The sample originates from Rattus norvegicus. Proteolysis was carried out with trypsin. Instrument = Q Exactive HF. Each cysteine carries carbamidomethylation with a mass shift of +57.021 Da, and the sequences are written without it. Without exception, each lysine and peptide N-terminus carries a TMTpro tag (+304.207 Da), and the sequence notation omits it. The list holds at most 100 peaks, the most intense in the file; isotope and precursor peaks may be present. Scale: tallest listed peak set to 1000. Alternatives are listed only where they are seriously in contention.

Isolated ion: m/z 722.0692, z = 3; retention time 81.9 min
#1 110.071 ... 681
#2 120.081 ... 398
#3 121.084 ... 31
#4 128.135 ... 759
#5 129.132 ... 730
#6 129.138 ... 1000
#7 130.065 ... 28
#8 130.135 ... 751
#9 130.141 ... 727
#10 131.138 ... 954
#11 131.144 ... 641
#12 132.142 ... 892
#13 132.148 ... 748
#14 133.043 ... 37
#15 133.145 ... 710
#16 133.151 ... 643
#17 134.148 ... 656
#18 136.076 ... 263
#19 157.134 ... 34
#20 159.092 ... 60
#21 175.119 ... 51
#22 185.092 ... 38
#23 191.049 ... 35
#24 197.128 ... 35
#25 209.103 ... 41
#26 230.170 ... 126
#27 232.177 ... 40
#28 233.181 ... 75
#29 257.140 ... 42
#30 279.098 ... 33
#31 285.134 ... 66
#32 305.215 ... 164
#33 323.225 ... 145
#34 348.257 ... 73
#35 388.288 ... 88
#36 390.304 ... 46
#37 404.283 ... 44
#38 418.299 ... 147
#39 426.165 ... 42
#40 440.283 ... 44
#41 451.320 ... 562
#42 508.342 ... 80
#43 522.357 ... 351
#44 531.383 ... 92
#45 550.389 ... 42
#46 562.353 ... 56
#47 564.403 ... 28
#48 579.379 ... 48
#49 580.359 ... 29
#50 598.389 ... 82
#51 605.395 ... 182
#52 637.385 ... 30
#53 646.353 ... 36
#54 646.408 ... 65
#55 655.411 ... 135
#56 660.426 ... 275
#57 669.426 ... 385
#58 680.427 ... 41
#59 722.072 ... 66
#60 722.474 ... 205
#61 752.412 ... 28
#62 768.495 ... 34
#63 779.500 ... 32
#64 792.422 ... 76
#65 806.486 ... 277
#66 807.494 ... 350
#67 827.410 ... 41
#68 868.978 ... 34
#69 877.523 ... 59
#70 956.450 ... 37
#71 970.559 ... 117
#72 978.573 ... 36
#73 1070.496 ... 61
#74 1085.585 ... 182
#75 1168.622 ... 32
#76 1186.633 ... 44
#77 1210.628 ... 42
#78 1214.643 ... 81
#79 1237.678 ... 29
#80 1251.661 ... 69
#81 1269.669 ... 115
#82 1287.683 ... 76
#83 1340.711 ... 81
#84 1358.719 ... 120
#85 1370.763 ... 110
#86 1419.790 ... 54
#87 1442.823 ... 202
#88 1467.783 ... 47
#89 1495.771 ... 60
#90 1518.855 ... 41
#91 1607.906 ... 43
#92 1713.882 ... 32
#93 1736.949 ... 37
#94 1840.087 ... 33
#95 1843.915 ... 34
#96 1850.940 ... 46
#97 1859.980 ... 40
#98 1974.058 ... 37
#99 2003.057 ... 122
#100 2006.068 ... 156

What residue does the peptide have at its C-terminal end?
Lysine, symbol K.

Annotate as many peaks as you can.
* 451.320 = y1 +K
* 522.357 = y2 +A
* 669.426 = y3 +F
* 806.486 = y4 +H
* 877.523 = y5 +A
* 978.573 = y6 +T
* 418.299 = b1 +L
* 531.383 = b2 +L
* 660.426 = b3 +E
* 807.494 = b4 +F
* 970.559 = b5 +Y
* 1085.585 = b6 +D
* 1186.633 = b7 +T
* 1287.683 = b8 +T
* 1358.719 = b9 +A
* 1495.771 = b10 +H
* 1713.882 = b12 +FA
* 1168.622 = b7-H2O
* 1269.669 = b8-H2O
* 1340.711 = b9-H2O
* 390.304 = a1
* 779.500 = a4
* 1467.783 = a10
* 722.072 = precursor^3
* 209.103 = internal AH
* 257.140 = internal HF-CO
* 279.098 = internal YD
* 285.134 = internal HF
* 426.165 = internal FYD
* 110.071 = H immonium
* 120.081 = F immonium
* 136.076 = Y immonium
* 305.215 = whole tag
* 128.135 = tag reporter
* 129.132 = tag reporter
* 129.138 = tag reporter
* 130.135 = tag reporter
* 130.141 = tag reporter
* 131.138 = tag reporter
* 131.144 = tag reporter
* 132.142 = tag reporter
* 132.148 = tag reporter
* 133.145 = tag reporter
* 133.151 = tag reporter
* 134.148 = tag reporter
* 121.084 = F immonium M+1

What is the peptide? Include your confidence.
LLEFYDTTAHFAK
How sure: secure

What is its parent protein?
Conserved oligomeric Golgi complex subunit 7 (Cog7, Q3T1G7), residues 314 to 326.